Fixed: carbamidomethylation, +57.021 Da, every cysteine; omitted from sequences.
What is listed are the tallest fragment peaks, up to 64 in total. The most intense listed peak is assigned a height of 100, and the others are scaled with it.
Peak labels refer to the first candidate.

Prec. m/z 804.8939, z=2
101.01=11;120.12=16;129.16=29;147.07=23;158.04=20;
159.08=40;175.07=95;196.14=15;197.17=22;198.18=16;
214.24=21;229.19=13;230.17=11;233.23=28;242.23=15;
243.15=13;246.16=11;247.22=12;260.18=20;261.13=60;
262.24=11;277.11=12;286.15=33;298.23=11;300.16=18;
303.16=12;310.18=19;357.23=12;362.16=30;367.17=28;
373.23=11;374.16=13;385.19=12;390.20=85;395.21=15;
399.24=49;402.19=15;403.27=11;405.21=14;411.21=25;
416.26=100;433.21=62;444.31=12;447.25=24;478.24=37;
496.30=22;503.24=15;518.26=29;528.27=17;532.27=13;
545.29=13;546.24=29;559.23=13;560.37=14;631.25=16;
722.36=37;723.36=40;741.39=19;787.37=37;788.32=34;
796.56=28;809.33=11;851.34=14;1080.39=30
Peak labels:
y1 175.07
y6 722.36
b3 402.19
b5 631.25
y1-17 158.04
b3-17 385.19
a1 101.01
a3 374.16
W immonium 159.08
Leading candidate: QSWQTQQPSLYSR (fairly confident)
Mods: none | Formula: C70H105N21O23 | Calculated mass: 1607.7692 Da | Explained intensity: 16% | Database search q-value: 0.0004 | Observed mass: 1607.773 Da | Order not shown by the fragments: Q1-W3, Q4-T5, P8-S12

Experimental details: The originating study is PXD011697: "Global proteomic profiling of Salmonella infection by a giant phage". This one is from Salmonella phage SPN3US. Experimental condition: material: cells; medium: M9CA medium with glucose. Digested with trypsin. Instrument of acquisition: Orbitrap Fusion Lumos. The fragment scans are low resolution (about ±0.5 m/z).